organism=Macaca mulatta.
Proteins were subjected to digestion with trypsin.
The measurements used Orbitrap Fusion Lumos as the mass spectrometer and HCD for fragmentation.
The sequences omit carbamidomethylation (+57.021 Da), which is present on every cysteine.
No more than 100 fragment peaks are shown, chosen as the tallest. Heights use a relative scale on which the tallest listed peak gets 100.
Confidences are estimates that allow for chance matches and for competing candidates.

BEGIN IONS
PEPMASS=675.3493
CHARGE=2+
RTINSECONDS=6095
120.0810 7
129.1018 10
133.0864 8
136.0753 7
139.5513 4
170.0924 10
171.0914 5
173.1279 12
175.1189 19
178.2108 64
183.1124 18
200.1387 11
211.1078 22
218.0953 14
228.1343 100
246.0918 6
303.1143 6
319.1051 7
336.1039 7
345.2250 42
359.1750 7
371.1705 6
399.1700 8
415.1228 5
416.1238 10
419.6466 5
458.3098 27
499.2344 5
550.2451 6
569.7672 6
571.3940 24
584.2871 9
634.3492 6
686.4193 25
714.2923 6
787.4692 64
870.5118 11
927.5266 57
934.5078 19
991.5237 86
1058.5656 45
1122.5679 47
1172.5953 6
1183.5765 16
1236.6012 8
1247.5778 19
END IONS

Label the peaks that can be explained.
[(175.1189, "y1"), (200.1387, "a2"), (211.1078, "b2-NH3"), (218.0953, "int. NM-CO"), (228.1343, "b2"), (246.0918, "int. NM"), (303.1143, "int. NMG"), (336.1039, "int. MGM(ox)"), (345.2250, "y3"), (359.1750, "b3"), (399.1700, "b4-NH3"), (458.3098, "y4"), (499.2344, "b5-CH4SO"), (571.3940, "y5"), (686.4193, "y6"), (787.4692, "y7"), (927.5266, "y9-CH4SO"), (934.5078, "y8"), (991.5237, "y9"), (1058.5656, "y10-CH4SO"), (1122.5679, "y10"), (1236.6012, "y11")]

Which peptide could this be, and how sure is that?
  LNMGM(ox)TDLLGLR (0.99)

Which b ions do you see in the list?
b2 and b3.